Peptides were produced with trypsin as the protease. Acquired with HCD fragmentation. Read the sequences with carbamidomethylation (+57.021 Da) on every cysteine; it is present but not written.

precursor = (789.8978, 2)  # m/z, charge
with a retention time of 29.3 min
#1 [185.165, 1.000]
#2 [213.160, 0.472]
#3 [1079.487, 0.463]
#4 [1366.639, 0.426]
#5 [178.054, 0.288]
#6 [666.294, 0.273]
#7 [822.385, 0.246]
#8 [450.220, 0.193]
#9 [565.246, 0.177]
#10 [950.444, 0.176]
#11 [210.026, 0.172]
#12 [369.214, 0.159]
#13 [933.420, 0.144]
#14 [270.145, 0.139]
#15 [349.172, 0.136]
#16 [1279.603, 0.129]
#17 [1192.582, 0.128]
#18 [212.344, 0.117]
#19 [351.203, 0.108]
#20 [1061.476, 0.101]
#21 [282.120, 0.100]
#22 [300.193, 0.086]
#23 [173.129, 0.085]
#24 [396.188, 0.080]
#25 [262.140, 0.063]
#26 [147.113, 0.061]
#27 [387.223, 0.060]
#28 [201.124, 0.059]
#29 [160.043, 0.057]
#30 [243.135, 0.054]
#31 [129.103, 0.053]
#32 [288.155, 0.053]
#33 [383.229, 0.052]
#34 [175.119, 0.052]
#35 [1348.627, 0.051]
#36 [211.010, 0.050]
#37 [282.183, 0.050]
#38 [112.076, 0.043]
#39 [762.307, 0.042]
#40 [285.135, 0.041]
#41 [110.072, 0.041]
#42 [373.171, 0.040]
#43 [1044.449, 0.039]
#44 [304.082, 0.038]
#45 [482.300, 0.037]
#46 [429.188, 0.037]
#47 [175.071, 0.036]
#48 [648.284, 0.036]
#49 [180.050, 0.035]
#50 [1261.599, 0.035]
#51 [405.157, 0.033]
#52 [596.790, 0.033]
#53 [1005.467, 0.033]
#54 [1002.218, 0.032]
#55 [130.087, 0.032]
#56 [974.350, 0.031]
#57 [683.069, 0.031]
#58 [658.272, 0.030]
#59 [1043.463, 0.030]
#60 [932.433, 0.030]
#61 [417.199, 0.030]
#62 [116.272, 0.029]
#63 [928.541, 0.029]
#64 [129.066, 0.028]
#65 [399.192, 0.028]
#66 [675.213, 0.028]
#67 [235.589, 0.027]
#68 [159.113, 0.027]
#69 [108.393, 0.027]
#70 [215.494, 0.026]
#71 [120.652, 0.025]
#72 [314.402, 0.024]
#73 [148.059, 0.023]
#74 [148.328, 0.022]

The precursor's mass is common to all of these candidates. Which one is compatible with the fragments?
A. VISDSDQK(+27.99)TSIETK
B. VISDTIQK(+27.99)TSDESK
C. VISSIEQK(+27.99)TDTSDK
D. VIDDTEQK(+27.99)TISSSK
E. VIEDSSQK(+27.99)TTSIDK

Which one? C, VISSIEQK(+27.99)TDTSDK. Ion types: b and y; matched: 5 for A, 9 for B, 16 for C, 3 for D and 4 for E.

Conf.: very likely
Assignments:
| m/z | ion |
|---|---|
| 129.10 | y1-H2O+ |
| 130.09 | y1-NH3+ |
| 147.11 | y1+ |
| 173.13 | internal IS-CO |
| 175.07 | internal SS |
| 185.17 | a2+ |
| 201.12 | internal IS |
| 213.16 | b2+ |
| 243.14 | internal IE |
| 262.14 | y2+ |
| 270.15 | internal ISS-H2O |
| 282.18 | b3-H2O+ |
| 288.16 | internal ISS |
| 300.19 | b3+ |
| 349.17 | y3+ |
| 369.21 | b4-H2O+ |
| 373.17 | internal K(+27.99)TD |
| 387.22 | b4+ |
| 417.20 | internal SSIE |
| 450.22 | y4+ |
| 482.30 | b5-H2O+ |
| 565.25 | y5+ |
| 596.79 | y10++ |
| 648.28 | y6-H2O+ |
| 666.29 | y6+ |
| 822.39 | y7+ |
| 932.43 | y8-H2O+ |
| 933.42 | y8-NH3+ |
| 950.44 | y8+ |
| 1061.48 | y9-H2O+ |
| 1079.49 | y9+ |
| 1192.58 | y10+ |
| 1261.60 | y11-H2O+ |
| 1279.60 | y11+ |
| 1348.63 | y12-H2O+ |
| 1366.64 | y12+ |